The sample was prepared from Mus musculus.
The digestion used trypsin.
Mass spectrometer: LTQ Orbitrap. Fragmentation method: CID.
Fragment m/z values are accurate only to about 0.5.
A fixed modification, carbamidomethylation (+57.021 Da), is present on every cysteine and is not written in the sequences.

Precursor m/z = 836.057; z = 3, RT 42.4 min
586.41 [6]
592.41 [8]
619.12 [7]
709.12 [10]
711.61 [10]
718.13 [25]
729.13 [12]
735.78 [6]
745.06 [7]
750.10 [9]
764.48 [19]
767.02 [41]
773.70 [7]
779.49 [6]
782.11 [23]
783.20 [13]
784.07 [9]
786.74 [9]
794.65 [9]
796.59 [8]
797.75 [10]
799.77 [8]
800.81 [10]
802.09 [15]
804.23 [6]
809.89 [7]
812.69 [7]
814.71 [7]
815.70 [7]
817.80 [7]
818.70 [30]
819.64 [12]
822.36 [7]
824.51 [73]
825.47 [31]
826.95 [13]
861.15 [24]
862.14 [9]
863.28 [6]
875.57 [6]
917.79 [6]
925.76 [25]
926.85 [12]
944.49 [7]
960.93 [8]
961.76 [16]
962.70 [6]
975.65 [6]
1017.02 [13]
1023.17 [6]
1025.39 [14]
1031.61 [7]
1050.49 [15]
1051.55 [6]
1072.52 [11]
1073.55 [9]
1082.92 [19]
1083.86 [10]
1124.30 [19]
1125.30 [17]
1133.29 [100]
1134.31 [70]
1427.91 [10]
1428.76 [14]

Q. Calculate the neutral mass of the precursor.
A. 2505.149 Da = 3 × (m/z − 1.00728).

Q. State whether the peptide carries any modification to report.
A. Nope.

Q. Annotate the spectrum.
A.
b5: 586.41
y5: 592.41
y11^2: 619.12
y13^2: 718.13
b13^2: 729.13
y7: 764.48
y14^2: 782.11
y16^2: 861.15
y17^2: 925.76
b9: 944.49
y18^2: 960.93
y19^2: 1025.39
b19^2: 1031.61
y10: 1050.49
y10 13C: 1051.55
b10: 1072.52
b10 13C: 1073.55
y20^2: 1082.92
y21^2: 1133.29

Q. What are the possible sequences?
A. LQTDQAEASKPTWGTQGDFSTTH 99%